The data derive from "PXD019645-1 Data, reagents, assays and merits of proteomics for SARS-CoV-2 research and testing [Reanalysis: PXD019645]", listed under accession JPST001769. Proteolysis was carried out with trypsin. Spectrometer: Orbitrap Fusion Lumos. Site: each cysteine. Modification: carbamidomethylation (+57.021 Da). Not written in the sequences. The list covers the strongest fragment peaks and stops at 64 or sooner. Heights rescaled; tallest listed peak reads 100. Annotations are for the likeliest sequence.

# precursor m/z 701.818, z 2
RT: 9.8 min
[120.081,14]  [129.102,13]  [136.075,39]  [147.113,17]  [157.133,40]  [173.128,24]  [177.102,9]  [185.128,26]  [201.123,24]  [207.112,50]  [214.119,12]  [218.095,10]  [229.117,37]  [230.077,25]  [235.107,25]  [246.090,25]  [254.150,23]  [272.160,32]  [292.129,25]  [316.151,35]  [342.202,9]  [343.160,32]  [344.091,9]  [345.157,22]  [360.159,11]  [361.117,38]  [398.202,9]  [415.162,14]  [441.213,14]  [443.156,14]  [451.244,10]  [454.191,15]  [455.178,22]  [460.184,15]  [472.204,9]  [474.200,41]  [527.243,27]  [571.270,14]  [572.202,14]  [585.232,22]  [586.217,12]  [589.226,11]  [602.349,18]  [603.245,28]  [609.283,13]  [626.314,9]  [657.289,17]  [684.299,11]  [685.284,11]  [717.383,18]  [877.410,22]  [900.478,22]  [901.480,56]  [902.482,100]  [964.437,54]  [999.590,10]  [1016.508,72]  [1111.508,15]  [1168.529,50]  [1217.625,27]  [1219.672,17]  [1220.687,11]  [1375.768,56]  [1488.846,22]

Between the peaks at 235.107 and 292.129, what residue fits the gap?
Here the gap is 57.022, a match for glycine (G) with its residue mass of 57.021.

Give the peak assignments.
120.081 immonium F, 129.102 y1-18, 136.075 immonium Y, 147.113 y1, 207.112 a2, 235.107 b2, 292.129 b3, 343.160 int GEGV, 602.349 y6, 657.289 y12-18(2+), 717.383 y7, 877.410 y8, 964.437 y9, 1111.508 y10, 1168.529 y11

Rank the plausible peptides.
{"AYGFSCDGEGVLK": "99%"}

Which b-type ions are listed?
b2 and b3.

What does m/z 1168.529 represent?
m/z 1168.529 is due to y11, that is, the last 11 residues (GFSCDGEGVLK), charge 1+.

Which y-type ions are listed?
y1, y6, y7, y8, y9, y10 and y11.